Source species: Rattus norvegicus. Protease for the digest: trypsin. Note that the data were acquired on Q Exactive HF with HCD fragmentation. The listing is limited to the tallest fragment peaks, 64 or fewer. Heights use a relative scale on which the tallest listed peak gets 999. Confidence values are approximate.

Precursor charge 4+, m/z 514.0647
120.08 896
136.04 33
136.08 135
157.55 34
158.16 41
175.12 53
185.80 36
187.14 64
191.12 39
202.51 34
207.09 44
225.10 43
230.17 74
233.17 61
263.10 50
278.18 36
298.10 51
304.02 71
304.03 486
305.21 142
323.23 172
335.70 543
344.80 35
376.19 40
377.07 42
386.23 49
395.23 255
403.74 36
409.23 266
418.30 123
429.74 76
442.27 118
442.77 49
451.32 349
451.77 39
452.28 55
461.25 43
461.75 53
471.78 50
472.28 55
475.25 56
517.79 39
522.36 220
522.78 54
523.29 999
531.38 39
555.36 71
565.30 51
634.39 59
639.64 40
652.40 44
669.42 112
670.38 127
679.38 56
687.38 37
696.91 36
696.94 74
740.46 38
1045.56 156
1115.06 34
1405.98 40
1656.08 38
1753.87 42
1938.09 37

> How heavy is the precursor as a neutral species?
2052.230 Da, i.e. (m/z − 1.00728) × 4.

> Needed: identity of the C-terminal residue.
It is lysine (K).

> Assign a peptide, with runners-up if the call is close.
[TMTpro]-HLDFLDILLFAK[TMTpro], probability 0.99

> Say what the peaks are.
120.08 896 F immonium
136.04 33 ?
136.08 135 ?
157.55 34 ?
158.16 41 ?
175.12 53 ?
185.80 36 ?
187.14 64 ?
191.12 39 ?
202.51 34 ?
207.09 44 ?
225.10 43 ?
230.17 74 ?
233.17 61 ?
263.10 50 internal DF
278.18 36 b2++
298.10 51 ?
304.02 71 ?
304.03 486 ?
305.21 142 intact tag
323.23 172 ?
335.70 543 b3++
344.80 35 ?
376.19 40 internal LDF
377.07 42 ?
386.23 49 ?
395.23 255 ?
403.74 36 y11++++
409.23 266 b4++
418.30 123 ?
429.74 76 ?
442.27 118 b1
442.77 49 ?
451.32 349 y1
451.77 39 ?
452.28 55 ?
461.25 43 ?
461.75 53 ?
471.78 50 ?
472.28 55 ?
475.25 56 ?
517.79 39 ?
522.36 220 y2
522.78 54 ?
523.29 999 b6++
531.38 39 ?
555.36 71 b2
565.30 51 ?
634.39 59 ?
639.64 40 ?
652.40 44 y3-NH3
669.42 112 y3
670.38 127 b3
679.38 56 ?
687.38 37 ?
696.91 36 ?
696.94 74 ?
740.46 38 ?
1045.56 156 b6
1115.06 34 ?
1405.98 40 ?
1656.08 38 ?
1753.87 42 ?
1938.09 37 ?